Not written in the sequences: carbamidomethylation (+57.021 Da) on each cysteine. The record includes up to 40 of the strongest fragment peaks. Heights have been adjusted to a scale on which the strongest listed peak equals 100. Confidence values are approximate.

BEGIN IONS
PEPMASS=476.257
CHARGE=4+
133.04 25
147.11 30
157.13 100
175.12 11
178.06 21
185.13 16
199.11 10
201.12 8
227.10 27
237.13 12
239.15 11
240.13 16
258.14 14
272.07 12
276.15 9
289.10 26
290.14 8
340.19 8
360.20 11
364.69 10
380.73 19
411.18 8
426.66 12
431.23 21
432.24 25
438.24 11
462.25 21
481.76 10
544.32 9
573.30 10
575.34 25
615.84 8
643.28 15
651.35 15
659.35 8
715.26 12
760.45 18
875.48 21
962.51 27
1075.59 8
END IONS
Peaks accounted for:
y1 +K	147.11
y2 +E	276.15
y4 +SV	462.25
y5 +L	575.34
y7 +GK	760.45
y7²⁺	380.73
y8 +N[+0.9840]	875.48
y8²⁺	438.24
y9 +S	962.51
y9²⁺	481.76
y10 +I	1075.59
y12²⁺ +PE	651.35
y15³⁺ +CQK	573.30
b2 +AL	185.13
y2-H2O	258.14
a2	157.13
int. PE-CO	199.11
int. IS	201.12
int. PE	227.10
int. CQ	289.10
int. PEI	340.19
Imm-C(cam)	133.04
Top hit: ALCQKPEISN[+0.9840]GKLSVEK, probability 0.99
Modified residues: deamidation on N10 | Molecular formula: C81H140N22O28S | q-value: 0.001

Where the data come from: The protease here was trypsin.